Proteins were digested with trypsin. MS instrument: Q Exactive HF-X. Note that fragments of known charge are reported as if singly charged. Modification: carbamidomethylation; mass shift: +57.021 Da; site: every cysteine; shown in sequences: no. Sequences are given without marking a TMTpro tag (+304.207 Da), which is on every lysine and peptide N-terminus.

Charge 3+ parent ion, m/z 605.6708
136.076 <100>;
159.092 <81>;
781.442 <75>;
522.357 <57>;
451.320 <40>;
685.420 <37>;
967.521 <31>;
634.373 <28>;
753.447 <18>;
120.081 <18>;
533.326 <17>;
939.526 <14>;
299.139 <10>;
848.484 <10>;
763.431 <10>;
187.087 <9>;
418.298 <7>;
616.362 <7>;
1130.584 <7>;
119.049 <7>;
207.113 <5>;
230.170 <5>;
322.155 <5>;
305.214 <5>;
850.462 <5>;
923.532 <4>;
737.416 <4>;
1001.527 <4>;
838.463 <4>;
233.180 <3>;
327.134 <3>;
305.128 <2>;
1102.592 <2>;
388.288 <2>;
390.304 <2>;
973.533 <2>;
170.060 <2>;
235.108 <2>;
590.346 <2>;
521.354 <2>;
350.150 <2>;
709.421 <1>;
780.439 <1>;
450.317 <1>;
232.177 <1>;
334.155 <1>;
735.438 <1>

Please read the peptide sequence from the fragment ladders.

Given a precursor m/z of 605.6708 and a charge of 3+, the neutral mass equals 1813.991 Da.

The y-ion series, read from the C-terminus, with a start of 19.018 (water plus a proton):
y1 451.320: +432.302 = K(+304.21)
y2 522.357: +71.037 = A
y3 685.420: +163.063 = Y
y4 848.484: +163.064 = Y
The gap from the last y ion to the whole peptide (MH+) is 966.51, which corresponds to residues left unassigned

b ions, from the N-terminus, starting at a proton (1.007):
b1 418.298: +417.291 = L/I with the terminal +304.21
b2 533.326: +115.028 = D
b3 634.373: +101.047 = T
b4 781.442: +147.069 = F
b5 967.521: +186.079 = W
b6 1130.584: +163.063 = Y
What is left from the last b ion to MH+ less water: 666.40 = residues left unassigned

Result: LDTFWYYAK, 1813.990 Da (calculated). These steps cannot tell L from I.

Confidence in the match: almost certain, 99%
Assigned peaks:
- imm F, 120.081
- imm Y, 136.076
- imm W, 159.092
- int(YA-CO), 207.113
- int(YA), 235.108
- int(YY-CO), 299.139
- cleaved tag, 305.214
- int(WY-CO), 322.155
- int(YY), 327.134
- int(FW), 334.155
- int(WY), 350.150
- a1, 390.304
- b1, 418.298
- y1, 451.320
- y2, 522.357
- b2, 533.326
- b3-H2O, 616.362
- b3, 634.373
- y3, 685.420
- a4, 753.447
- b4-H2O, 763.431
- b4, 781.442
- y4, 848.484
- a5, 939.526
- b5, 967.521
- a6, 1102.592
- b6, 1130.584